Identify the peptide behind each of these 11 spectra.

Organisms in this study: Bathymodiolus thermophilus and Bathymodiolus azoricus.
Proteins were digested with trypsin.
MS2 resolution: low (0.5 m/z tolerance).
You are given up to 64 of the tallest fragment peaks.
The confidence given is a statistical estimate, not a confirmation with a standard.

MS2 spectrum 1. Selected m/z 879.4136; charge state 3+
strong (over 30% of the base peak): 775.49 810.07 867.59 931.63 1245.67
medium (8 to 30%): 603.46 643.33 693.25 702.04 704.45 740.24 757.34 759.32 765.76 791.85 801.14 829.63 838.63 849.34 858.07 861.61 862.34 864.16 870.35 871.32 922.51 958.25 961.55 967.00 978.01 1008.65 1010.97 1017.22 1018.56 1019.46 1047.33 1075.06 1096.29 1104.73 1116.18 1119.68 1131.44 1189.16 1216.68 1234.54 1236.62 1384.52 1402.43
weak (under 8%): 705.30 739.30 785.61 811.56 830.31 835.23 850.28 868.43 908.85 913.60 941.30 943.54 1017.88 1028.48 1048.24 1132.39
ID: EGEIDNVKDSESVDTGWATDLDLK (99%)
Chemical formula: C111H174N28O46
Matched intensity: 60%
Bond coverage: 13 of 23
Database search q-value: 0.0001
Residues whose order the peaks leave open: E1-I4, N6-V7, K8-V13, L21-D22
Fragment ions: y5 603.46, b12-18^2 643.33, b13^2 or y13-18^2 702.04, y6 704.45, y6 13C 705.30, b7-18 739.30, b7 757.34, b14^2 759.32, y7 775.49, b15^2 810.07, b16^2 838.63, y16-18^2 or b8-18 867.59, b17-18^2 922.51, b17^2 931.63, y8-18 943.54, y8 961.55, b18^2 967.00, b19-18^2 1008.65, y9 1018.56, y9 13C 1019.46, y19^2 1047.33, b20^2 1075.06, y20^2 1104.73, y10 1119.68, b22^2 1189.16, y11 1234.54, b23-18^2 1236.62, b23^2 1245.67

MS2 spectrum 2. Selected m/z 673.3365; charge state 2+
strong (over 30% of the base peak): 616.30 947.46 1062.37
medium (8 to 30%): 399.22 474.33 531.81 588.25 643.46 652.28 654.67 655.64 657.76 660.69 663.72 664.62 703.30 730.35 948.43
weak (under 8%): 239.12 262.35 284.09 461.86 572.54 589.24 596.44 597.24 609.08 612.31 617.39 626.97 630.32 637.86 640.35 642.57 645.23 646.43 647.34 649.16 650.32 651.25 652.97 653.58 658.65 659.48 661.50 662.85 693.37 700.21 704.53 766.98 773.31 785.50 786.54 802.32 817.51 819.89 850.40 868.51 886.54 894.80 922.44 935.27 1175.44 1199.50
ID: GLLDPFSPENEK (99%)
Chemical formula: C60H92N14O21
Matched intensity: 61%
Bond coverage: 7 of 11
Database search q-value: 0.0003
Residues whose order the peaks leave open: G1-L2, P8-E11
Fragment ions: b3 284.09, b4 399.22, y8^2 474.33, y9^2 531.81, y10^2 588.25, y5 616.30, y5 13C 617.39, b6 643.46, prec-18^2 664.62, y6 703.30, b7 730.35, y7 850.40, y8 947.46, y8 13C 948.43, y9 1062.37, b11 1199.50

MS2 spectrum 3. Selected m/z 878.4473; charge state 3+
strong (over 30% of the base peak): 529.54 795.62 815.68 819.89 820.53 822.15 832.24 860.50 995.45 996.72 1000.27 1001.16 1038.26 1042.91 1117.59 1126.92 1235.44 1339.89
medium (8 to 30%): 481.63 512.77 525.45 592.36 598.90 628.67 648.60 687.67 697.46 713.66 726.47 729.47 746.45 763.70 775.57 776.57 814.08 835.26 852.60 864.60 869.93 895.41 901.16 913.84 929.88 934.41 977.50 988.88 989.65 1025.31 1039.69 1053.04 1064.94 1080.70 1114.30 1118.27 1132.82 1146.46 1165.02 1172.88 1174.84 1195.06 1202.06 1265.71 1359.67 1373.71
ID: GNPIFGAPNLGDSVWIYGGDLETIK (90%)
Chemical formula: C121H181N29O37
Matched intensity: 22%
Bond coverage: 9 of 24
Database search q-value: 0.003
Residues whose order the peaks leave open: G1-I4, G6-A7, P8-G11, D12-S13, V14-W15, G19-K25
Fragment ions: y12^2 697.46, b15^2 763.70, y7 775.57, b16^2 819.89, y8 832.24, b18^2 929.88, y9-18 977.50, y18^2 988.88, y9 995.45, b11 1038.26, y20^2 1053.04, y21^2 1126.92

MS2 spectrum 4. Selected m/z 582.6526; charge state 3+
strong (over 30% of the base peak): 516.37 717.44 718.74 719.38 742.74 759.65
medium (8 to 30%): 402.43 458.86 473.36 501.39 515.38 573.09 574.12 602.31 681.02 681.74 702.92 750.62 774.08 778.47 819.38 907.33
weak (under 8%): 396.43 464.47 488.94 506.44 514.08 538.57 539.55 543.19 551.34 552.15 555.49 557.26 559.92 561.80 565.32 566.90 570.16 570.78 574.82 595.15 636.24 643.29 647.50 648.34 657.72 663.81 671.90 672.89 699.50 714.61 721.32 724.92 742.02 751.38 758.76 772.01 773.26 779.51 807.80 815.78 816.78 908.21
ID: IDLGKEYPIDSINIR (99%)
Chemical formula: C78H128N20O25
Matched intensity: 24%
Bond coverage: 8 of 14
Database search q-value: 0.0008
Residues whose order the peaks leave open: I1-D2, G4-Y7, N13-R15
Fragment ions: y3 402.43, b8^2 458.86, y4 515.38, b10^2 573.09, y5 602.31, y12^2 702.92, y6 717.44, y13-18^2 750.62, y13^2 759.65, b7 819.38

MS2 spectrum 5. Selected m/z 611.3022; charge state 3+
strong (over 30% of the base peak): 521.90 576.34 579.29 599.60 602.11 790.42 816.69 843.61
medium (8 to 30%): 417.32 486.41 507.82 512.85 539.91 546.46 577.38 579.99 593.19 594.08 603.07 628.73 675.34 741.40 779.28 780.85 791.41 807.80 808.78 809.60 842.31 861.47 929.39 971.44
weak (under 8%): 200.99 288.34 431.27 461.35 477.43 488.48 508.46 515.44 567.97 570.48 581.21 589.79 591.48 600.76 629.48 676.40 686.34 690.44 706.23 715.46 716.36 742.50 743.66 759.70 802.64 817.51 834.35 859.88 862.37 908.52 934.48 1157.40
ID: AEADKIITEADVDNAEK (99%)
Chemical formula: C76H126N20O32
Matched intensity: 58%
Bond coverage: 11 of 16
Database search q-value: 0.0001
Residues whose order the peaks leave open: A1-E2, D4-K5, T8-E9, N14-A15
Fragment ions: y8^2 431.27, y4 461.35, b9^2 486.41, b10-18^2 512.85, b5 515.44, b10^2 521.90, y10^2 546.46, b11-18^2 570.48, y5 576.34, y5 13C 577.38, b11^2 579.29, b12^2 628.73, y6 675.34, y6 13C 676.40, b13^2 686.34, b7 741.40, b7 13C 742.50, b15^2 779.28, y14^2 780.85, y7 790.42, y7 13C 791.41, y15^2 816.69, b16^2 843.61, y8 861.47, y8 13C 862.37, b9 971.44

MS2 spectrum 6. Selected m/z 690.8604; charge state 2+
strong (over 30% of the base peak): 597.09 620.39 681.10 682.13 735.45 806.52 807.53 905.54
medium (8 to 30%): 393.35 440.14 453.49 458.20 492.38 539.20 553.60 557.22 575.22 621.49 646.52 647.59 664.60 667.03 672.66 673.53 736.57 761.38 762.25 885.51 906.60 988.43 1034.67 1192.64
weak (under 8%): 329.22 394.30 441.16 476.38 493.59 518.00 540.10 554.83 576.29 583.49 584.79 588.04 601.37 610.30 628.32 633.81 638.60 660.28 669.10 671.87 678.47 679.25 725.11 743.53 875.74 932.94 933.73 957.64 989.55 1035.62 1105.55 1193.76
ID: STSAEVADKVFAR (99%)
Chemical formula: C59H97N17O21
Matched intensity: 73%
Bond coverage: 10 of 12
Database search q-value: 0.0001
Residues whose order the peaks leave open: F11-R13
Fragment ions: b4-18 329.22, y3 393.35, y3 13C 394.30, y8^2 453.49, b5-18 458.20, b5 476.38, y4 492.38, y9^2 518.00, y10^2 553.60, b6-18 557.22, b6 575.22, y11^2 597.09, y5 620.39, y5 13C 621.49, b7-18 628.32, y12^2 647.59, prec-18^2 682.13, y6 735.45, y6 13C 736.57, b8 761.38, b8 13C 762.25, y7 806.52, y7 13C 807.53, y8 905.54, y8 13C 906.60, b10 988.43, b10 13C 989.55, y9 1034.67, y9 13C 1035.62, y10 1105.55, y11 1192.64, y11 13C 1193.76

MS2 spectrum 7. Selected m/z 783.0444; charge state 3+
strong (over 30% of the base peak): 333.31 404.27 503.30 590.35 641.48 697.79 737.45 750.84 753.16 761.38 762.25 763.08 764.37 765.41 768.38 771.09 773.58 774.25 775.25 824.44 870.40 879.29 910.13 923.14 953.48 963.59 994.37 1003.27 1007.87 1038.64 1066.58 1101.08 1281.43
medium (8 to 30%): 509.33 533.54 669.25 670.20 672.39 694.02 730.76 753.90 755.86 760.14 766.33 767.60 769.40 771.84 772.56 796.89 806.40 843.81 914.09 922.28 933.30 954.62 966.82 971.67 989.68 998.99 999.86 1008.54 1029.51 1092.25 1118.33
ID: SAIASVM(ox)QQEGYIESFSVAGEK (99%)
Chemical formula: C101H159N25O37S
Matched intensity: 52%
Bond coverage: 13 of 21
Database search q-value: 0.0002
Residues whose order the peaks leave open: S1-I3, S5-V6, M7-Q8, Q9-Y12, G20-E21
Fragment ions: y3 333.31, y4 404.27, y5 503.30, y6 590.35, b12^2 641.48, b13^2 697.79, y7 737.45, b14^2 762.25, y14^2 772.56, b15-18^2 796.89, y8 824.44, b16-18^2 870.40, b16^2 879.29, y16^2 910.13, b17-18^2 914.09, b17^2 923.14, y9 953.48, y9 13C 954.62, b18-18^2 963.59, b19-18^2 998.99, y18^2 1003.27, b19^2 1007.87, y19-18^2 1029.51, y19^2 1038.64, y10 1066.58, b21-18^2 1092.25, b21^2 1101.08

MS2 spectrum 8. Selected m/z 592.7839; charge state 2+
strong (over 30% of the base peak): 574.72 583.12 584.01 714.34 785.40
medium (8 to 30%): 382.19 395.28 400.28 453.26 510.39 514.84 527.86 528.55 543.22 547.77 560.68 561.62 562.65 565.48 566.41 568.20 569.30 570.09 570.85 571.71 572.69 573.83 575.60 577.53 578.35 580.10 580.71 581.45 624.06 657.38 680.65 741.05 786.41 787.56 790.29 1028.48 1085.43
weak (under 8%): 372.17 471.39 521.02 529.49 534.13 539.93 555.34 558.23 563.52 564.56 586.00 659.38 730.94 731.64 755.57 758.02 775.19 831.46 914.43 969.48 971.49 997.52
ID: VGGGEAGFDFTK (99%)
Chemical formula: C53H77N13O18
Matched intensity: 27%
Bond coverage: 8 of 11
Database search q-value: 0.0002
Residues whose order the peaks leave open: F8-D9, F10-K12
Fragment ions: a5 372.17, b5-18 382.19, y3 395.28, b5 400.28, b6-18 453.26, y4 or b7-18 510.39, y10^2 514.84, y11^2 543.22, y5 657.38, y6 714.34, y7 785.40, y7 13C 786.41, b9 790.29, y8 914.43, y9 971.49, y10 1028.48, y11 1085.43

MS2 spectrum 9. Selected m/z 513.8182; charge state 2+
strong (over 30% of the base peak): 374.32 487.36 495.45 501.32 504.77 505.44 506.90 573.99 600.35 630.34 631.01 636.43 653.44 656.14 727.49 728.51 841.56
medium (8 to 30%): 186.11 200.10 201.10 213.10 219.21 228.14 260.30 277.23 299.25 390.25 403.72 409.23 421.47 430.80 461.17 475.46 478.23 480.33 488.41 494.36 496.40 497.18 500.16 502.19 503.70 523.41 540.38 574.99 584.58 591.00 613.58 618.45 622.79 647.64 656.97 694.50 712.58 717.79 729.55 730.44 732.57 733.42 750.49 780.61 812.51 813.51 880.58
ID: ANIQLLNLK (99%)
Chemical formula: C46H83N13O13
Matched intensity: 36%
Bond coverage: 7 of 8
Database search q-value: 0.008
Residues whose order the peaks leave open: A1-N2
Fragment ions: b2 186.11, y2 260.30, b3 299.25, y3 374.32, b4-18 409.23, y7^2 421.47, y4 487.36, y4 13C 488.41, prec-18^2 504.77, b5 540.38, y5 600.35, b6-17 636.43, b6 653.44, y6 728.51, y6 13C 729.55, b7-17 750.49, y7 841.56, b8 880.58

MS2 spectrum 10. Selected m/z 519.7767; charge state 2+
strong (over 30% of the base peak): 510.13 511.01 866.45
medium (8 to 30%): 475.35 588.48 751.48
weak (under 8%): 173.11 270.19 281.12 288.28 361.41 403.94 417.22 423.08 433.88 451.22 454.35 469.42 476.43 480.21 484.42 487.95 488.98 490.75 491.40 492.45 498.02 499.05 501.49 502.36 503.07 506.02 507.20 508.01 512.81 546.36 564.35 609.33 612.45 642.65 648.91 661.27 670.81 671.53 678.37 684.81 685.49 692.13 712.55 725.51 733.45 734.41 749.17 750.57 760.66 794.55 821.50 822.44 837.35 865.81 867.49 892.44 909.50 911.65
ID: ATDYLNTLK (99%)
Chemical formula: C46H75N11O16
Matched intensity: 53%
Bond coverage: 6 of 8
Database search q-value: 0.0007
Residues whose order the peaks leave open: A1-T2, T7-L8
Fragment ions: b2 173.11, b3-18 270.19, b3 288.28, y3 361.41, b4 451.22, y4 475.35, y4 13C 476.43, prec-18^2 511.01, b5-18 546.36, b5 564.35, y5 588.48, b6 678.37, y6-18 733.45, y6 751.48, y7 866.45, y7 13C 867.49, b8 892.44

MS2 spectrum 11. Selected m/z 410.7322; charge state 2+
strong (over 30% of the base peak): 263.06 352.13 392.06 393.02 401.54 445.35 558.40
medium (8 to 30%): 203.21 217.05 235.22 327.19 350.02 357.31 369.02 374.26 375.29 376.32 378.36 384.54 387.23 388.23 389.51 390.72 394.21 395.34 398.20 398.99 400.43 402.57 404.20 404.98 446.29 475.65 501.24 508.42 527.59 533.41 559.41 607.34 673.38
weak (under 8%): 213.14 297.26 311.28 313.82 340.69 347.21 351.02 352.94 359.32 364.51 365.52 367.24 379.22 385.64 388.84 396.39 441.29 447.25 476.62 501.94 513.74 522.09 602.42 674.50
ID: FDIALNK (95%)
Chemical formula: C38H61N9O11
Matched intensity: 35%
Bond coverage: 4 of 6
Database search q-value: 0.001
Residues whose order the peaks leave open: L5-K7
Fragment ions: a2 235.22, b2 263.06, y3 374.26, b3 376.32, prec-18^2 401.54, y4 445.35, y4 13C 446.29, b4 447.25, y5 558.40, y5 13C 559.41, y6 673.38